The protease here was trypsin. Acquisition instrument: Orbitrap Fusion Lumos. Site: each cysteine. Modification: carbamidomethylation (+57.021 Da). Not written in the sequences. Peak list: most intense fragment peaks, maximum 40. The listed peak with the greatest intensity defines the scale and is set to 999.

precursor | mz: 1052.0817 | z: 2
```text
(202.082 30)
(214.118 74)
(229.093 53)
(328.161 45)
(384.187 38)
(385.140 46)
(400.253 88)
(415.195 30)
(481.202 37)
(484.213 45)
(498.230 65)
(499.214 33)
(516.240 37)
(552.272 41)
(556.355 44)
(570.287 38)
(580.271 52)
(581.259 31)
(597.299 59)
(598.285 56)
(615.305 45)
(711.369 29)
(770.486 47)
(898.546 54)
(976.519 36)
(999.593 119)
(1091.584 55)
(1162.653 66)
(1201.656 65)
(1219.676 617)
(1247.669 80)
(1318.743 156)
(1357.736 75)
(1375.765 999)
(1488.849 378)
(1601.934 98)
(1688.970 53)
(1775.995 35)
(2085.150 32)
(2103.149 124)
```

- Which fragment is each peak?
  400.253 [y4] | 556.355 [y5 +R] | 770.486 [y7 +TL] | 898.546 [y8 +Q] | 999.593 [y9 +T] | 1162.653 [y10 +Y] | 1219.676 [y11 +G] | 1318.743 [y12 +V] | 1375.765 [y13 +G] | 1488.849 [y14 +I] | 1601.934 [y15 +L] | 1688.970 [y16 +S] | 1775.995 [y17 +S] | 214.118 [b2 +VN] | 328.161 [b3 +N] | 415.195 [b4 +S] | 615.305 [b6 +SL] | 1201.656 [y11-H2O] | 484.213 [b5-H2O] | 597.299 [b6-H2O] | 598.285 [b6-NH3] | 711.369 [b7-NH3] | 2103.149 [parent] | 202.082 [int NS] | 229.093 [int NN]

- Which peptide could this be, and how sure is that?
  VNNSSLIGVGYTQTLRPGVK (confident)

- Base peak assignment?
  The annotation at m/z 1375.765 is y13, which stands for the last 13 residues (GVGYTQTLRPGVK), charge 1+.

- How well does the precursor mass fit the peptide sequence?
  A theoretical m/z of 1052.0815 puts the error at +0.2 ppm.

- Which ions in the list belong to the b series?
  b2, b3, b4 and b6.

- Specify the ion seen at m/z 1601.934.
  The m/z 1601.934 peak is y15, meaning the last 15 residues (LIGVGYTQTLRPGVK), charge 1+.